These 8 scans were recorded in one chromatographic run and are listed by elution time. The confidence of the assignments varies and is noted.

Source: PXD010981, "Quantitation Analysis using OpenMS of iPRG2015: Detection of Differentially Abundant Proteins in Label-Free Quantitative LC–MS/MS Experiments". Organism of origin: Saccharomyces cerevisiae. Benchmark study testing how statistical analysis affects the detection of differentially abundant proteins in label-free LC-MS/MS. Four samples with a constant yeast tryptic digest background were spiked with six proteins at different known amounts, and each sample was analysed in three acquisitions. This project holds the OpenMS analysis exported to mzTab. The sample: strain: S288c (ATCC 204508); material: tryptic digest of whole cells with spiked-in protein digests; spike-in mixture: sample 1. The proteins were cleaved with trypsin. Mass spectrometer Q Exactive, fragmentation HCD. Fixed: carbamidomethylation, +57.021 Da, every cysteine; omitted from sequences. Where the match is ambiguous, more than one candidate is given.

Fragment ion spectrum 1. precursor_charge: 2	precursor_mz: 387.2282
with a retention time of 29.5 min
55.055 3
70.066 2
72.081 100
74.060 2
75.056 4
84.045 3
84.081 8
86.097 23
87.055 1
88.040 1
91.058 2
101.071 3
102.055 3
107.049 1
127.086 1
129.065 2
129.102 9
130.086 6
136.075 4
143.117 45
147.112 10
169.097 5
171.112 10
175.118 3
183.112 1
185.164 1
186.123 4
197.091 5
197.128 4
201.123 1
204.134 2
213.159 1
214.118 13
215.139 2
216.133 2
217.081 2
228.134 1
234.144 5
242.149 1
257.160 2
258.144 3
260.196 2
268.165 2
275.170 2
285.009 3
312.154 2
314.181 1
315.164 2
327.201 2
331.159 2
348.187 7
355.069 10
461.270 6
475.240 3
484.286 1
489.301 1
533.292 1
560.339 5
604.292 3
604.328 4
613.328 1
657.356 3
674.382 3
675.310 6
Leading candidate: VNVLNSK
Assignment confidence: secure
Competing matches: -
Chemical formula: C33H60N10O11; Matched intensity: 58%; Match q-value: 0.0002; Observed mass: 772.442 Da
Interpreted peaks: 72.081 imm V, 84.081 imm K-NH3, 86.097 imm L/I, 87.055 imm N, 129.102 y1-H2O, 130.086 y1-NH3, 147.112 y1, 185.164 int VL-CO, 186.123 a2, 197.091 b2-NH3, 213.159 int VL, 214.118 b2, 216.133 y2-H2O, 228.134 int LN, 234.144 y2, 315.164 int LNS, 327.201 int NVL, 331.159 y3-NH3, 348.187 y3, 461.270 y4, 560.339 y5, 657.356 y6-NH3, 674.382 y6

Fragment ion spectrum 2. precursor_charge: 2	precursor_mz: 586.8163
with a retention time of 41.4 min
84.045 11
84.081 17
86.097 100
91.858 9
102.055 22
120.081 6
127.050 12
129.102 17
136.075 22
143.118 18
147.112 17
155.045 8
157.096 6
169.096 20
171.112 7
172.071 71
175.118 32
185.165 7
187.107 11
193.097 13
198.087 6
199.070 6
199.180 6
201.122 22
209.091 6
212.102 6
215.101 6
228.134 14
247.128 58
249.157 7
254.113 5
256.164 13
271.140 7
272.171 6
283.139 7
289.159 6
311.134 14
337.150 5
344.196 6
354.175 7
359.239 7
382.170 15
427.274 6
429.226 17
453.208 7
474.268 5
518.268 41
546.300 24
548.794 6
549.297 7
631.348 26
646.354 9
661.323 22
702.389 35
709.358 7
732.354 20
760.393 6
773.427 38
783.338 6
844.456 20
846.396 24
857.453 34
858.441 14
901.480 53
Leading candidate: no confident match
Observed mass: 1171.618 Da

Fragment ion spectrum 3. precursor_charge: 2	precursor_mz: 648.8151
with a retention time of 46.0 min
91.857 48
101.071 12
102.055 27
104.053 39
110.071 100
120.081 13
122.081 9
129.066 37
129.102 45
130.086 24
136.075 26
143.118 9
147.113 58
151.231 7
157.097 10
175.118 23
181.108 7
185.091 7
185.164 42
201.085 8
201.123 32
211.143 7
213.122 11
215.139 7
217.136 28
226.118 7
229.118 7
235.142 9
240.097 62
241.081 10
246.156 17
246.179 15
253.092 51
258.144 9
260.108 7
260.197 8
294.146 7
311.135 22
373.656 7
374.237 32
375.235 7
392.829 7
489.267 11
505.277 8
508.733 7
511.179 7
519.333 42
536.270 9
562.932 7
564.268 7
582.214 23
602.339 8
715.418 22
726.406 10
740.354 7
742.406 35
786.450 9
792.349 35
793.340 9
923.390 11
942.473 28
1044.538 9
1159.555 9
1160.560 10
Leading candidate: HDEEAPLMQVK
Assignment confidence: secure
Competing matches: -
Chemical formula: C55H89N15O19S; Matched intensity: 44%; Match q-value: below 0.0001; Observed mass: 1295.616 Da
Interpreted peaks: 101.071 imm Q, 102.055 imm E, 104.053 imm M, 110.071 imm H, 129.102 y1-H2O, 130.086 y1-NH3, 147.113 y1, 246.179 y2, 253.092 b2, 374.237 y3, 505.277 y4, 511.179 b4, 582.214 b5, 715.418 y6, 786.450 y7, 792.349 b7, 923.390 b8, 1044.538 y9, 1159.555 y10, 1160.560 y10 iso1

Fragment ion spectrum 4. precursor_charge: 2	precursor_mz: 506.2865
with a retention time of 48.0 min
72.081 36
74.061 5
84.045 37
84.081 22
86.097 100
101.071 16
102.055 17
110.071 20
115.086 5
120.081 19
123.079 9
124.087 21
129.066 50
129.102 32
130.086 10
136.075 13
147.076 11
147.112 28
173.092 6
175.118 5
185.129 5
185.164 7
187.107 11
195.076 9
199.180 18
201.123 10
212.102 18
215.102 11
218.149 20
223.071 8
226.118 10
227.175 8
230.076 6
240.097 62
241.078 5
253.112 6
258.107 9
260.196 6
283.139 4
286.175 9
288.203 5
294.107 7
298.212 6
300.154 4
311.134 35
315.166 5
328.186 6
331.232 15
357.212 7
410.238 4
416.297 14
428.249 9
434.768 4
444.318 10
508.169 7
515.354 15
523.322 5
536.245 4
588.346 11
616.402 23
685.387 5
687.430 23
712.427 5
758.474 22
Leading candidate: not identified
Observed mass: 1010.558 Da

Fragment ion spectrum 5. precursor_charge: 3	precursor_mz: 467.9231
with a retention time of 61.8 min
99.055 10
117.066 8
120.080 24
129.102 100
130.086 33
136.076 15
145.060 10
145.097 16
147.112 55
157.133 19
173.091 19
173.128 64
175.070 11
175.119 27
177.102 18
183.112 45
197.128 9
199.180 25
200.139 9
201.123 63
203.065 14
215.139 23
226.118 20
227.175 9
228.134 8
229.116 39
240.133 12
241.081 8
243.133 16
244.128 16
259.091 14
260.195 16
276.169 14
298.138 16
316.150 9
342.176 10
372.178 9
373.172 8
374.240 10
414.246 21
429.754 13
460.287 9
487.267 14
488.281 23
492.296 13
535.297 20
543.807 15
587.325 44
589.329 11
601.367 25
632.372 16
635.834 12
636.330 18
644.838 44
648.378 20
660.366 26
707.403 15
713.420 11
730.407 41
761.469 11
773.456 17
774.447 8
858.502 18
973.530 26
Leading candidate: LDSLDKEINNLK
Assignment confidence: secure
Competing matches: -
Chemical formula: C60H104N16O22; Matched intensity: 57%; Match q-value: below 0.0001; Observed mass: 1400.747 Da
Interpreted peaks: 129.102 y1-H2O, 130.086 y1-NH3, 147.112 y1, 175.070 int DS-CO, 200.139 int IN-CO, 201.123 a2, 203.065 int DS, 215.139 int EI-CO, 228.134 int IN, 229.116 b2, 243.133 int EI, 244.128 int DK, 260.195 y2, 298.138 b3-H2O, 316.150 b3, 342.176 int INN, 373.172 int DKE, 374.240 y3, 429.754 y7^2, 487.267 y8^2, 488.281 y4, 535.297 y9-NH3^2, 543.807 y9^2, 587.325 y10^2, 601.367 y5, 635.834 y11-H2O^2, 636.330 y11-NH3^2, 644.838 y11^2, 730.407 y6, 858.502 y7, 973.530 y8

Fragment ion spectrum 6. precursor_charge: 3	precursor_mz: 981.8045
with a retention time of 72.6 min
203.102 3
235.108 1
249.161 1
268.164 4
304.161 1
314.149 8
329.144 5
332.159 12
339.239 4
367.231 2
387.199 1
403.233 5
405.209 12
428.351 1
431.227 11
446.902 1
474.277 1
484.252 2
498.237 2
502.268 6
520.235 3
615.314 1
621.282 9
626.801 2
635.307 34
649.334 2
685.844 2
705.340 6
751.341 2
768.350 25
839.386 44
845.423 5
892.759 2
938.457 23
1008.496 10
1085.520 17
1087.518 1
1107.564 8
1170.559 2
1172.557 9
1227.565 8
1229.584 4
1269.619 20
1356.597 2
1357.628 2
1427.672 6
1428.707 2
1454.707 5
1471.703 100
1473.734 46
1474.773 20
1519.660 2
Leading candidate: no reliable match
Observed mass: 2942.392 Da

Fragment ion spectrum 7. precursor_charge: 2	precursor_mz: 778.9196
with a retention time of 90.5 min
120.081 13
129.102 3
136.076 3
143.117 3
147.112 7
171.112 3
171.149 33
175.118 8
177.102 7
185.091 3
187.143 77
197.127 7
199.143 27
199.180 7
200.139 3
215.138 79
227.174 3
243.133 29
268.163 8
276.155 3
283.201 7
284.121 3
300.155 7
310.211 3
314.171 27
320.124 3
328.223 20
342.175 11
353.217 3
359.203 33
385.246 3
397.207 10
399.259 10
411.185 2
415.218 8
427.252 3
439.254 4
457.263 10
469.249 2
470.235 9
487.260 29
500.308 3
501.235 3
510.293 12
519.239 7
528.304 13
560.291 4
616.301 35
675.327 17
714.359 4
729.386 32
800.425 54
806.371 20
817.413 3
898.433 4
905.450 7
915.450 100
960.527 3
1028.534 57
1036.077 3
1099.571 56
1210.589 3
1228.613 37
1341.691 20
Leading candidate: not identified
Observed mass: 1555.825 Da

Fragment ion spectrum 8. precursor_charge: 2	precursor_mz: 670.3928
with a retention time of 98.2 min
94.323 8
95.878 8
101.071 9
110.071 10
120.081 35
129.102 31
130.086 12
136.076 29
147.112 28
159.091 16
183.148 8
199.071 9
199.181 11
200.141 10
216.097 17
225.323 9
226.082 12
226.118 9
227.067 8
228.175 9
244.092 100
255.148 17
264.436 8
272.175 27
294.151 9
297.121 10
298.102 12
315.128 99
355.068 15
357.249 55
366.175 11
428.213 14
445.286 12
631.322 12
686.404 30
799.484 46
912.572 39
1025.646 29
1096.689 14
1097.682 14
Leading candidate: NEALLIELSPLK
Assignment confidence: secure
Competing matches: -
Chemical formula: C61H106N14O19; Matched intensity: 66%; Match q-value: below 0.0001; Observed mass: 1338.771 Da
Interpreted peaks: 129.102 y1-H2O, 130.086 y1-NH3, 147.112 y1, 216.097 a2, 226.082 b2-H2O, 227.067 b2-NH3, 244.092 b2, 297.121 b3-H2O, 298.102 b3-NH3, 315.128 b3, 357.249 y3, 428.213 b4, 686.404 y6, 799.484 y7, 912.572 y8, 1025.646 y9, 1096.689 y10, 1097.682 y10 iso1